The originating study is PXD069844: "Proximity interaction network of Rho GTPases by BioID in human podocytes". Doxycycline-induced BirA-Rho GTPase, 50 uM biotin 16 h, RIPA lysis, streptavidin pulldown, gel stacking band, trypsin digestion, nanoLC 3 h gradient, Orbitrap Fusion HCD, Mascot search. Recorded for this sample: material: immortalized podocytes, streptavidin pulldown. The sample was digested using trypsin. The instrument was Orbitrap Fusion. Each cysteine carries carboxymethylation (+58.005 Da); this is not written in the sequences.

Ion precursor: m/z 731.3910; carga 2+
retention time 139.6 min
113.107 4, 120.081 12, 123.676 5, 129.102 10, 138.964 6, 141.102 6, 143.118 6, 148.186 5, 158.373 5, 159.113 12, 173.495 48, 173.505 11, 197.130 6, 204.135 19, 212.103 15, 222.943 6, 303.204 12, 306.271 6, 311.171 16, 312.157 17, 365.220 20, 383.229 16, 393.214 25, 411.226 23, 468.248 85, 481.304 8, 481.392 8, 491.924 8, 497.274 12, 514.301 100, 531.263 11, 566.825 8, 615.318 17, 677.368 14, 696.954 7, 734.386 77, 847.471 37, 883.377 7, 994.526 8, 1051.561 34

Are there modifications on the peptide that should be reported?
Yes, this peptide carries cyclisation to pyroglutamate on the N-terminus.

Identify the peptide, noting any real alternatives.
(pyro)-QISVGFIGYPNVGK
Est. probability: 99%
Competing matches: n/a

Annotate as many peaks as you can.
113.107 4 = ?, 120.081 12 = immonium F, 123.676 5 = ?, 129.102 10 = y1-H2O, 138.964 6 = ?, 141.102 6 = ?, 143.118 6 = ?, 148.186 5 = ?, 158.373 5 = ?, 159.113 12 = ?, 173.495 48 = ?, 173.505 11 = ?, 197.130 6 = a2, 204.135 19 = y2, 212.103 15 = int. PN, 222.943 6 = ?, 303.204 12 = y3, 306.271 6 = ?, 311.171 16 = int. PNV, 312.157 17 = b3, 365.220 20 = ?, 383.229 16 = a4, 393.214 25 = b4-H2O, 411.226 23 = b4, 468.248 85 = b5, 481.304 8 = ?, 481.392 8 = ?, 491.924 8 = ?, 497.274 12 = y5-NH3, 514.301 100 = y5, 531.263 11 = ?, 566.825 8 = ?, 615.318 17 = b6, 677.368 14 = y6, 696.954 7 = ?, 734.386 77 = y7, 847.471 37 = y8, 883.377 7 = ?, 994.526 8 = ?, 1051.561 34 = y10

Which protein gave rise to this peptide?
Nucleolar GTP-binding protein 2 (GNL2, Q13823), residues 310 to 323.